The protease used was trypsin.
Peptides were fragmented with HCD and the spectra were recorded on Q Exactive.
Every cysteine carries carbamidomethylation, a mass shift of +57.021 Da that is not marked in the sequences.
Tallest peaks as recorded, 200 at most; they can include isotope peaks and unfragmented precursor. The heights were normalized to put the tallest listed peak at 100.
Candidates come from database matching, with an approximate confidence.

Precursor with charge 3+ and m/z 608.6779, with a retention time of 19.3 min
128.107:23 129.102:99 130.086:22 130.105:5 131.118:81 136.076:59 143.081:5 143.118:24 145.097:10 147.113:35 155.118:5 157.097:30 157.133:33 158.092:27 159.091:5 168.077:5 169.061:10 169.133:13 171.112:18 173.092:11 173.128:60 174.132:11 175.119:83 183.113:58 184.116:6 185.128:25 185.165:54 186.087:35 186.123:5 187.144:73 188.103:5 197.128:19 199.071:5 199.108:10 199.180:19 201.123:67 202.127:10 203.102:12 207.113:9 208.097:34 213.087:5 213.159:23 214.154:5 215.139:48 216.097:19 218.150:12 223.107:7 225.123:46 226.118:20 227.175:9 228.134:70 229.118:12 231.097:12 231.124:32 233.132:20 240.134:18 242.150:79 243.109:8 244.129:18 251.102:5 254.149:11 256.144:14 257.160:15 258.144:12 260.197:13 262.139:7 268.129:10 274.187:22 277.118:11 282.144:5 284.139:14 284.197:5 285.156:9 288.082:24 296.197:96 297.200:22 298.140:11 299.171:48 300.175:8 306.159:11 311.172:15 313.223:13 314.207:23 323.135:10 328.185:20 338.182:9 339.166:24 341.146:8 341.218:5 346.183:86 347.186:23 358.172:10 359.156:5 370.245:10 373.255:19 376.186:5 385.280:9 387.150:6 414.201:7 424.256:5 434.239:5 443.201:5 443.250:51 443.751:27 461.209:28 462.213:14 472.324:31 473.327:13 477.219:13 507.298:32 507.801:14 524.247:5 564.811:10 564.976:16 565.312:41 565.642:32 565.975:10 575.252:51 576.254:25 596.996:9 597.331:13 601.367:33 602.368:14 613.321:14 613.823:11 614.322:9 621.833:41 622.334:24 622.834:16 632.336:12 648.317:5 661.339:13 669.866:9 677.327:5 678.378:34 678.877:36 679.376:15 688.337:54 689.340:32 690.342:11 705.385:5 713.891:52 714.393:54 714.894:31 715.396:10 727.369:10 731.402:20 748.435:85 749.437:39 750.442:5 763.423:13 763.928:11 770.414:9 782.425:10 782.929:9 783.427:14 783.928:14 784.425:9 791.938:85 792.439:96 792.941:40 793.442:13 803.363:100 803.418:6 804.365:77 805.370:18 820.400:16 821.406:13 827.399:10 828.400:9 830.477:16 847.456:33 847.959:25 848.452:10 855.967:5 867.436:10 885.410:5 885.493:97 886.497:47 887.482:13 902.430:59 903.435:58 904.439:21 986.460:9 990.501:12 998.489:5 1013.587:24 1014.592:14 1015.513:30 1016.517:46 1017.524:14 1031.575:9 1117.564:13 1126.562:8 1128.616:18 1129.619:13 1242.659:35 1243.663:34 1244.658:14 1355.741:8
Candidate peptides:
- LQGVAINDKHFEVVVR (very strong)
Modifications: none | Elemental formula: C82H134N24O23 | Calculated monoisotopic mass: 1823.0054 Da | Neutral mass: 1823.012 Da
Fragment ions: 885.493 y_7; 792.439 y_14++ iso1; 791.938 y_14++; 748.435 y_6; 175.119 y_1; 242.150 b_2; 228.134 internal GVA; 714.393 y_12++ iso1; 713.891 y_12++; 443.250 y_7++; 299.171 b_3; 886.497 y_7 iso1; 225.123 b_2-NH3; 621.833 y_10++; 792.941 y_14++ iso2; 749.437 y_6 iso1; 678.877 y_11++ iso1; 1242.659 y_10; 1243.663 y_10 iso1; 678.378 y_11++; 847.456 y_15-NH3++; 601.367 y_5; 507.298 y_8++; 714.894 y_12++ iso2; 472.324 y_4; 158.092 y_1-NH3; 443.751 y_7++ iso1; 847.959 y_15-NH3++ iso1; 1013.587 y_8; 622.334 y_10++ iso1; 274.187 y_2; 328.185 internal EVV; 731.402 y_6-NH3; 373.255 y_3; 1128.616 y_9; 622.834 y_10++ iso2; 679.376 y_11++ iso2; 257.160 y_2-NH3; 1014.592 y_8 iso1; 783.928 y_14-NH3++ iso1; 613.321 y_10-NH3++; 1244.658 y_10 iso2; 602.368 y_5 iso1; 507.801 y_8++ iso1; 783.427 y_14-NH3++; 1129.619 y_9 iso1; 763.423 y_13++; 793.442 y_14++ iso3; 473.327 y_4 iso1; 763.928 y_13++ iso1; 613.823 y_10-NH3++ iso1; 358.172 internal NDK; 715.396 y_12++ iso3; 564.811 y_9++; 669.866 y_11-NH3++; 614.322 y_10-NH3++ iso2; 784.425 y_14-NH3++ iso2; 285.156 internal QGV; 300.175 b_3 iso1; 1355.741 y_11; 414.201 internal AIND; 282.144 b_3-NH3; 284.197 internal VAI; 341.218 internal GVAI; 705.385 y_12-NH3++; 214.154 a_2; 376.186 internal FEV; 750.442 y_6 iso2; 855.967 y_15++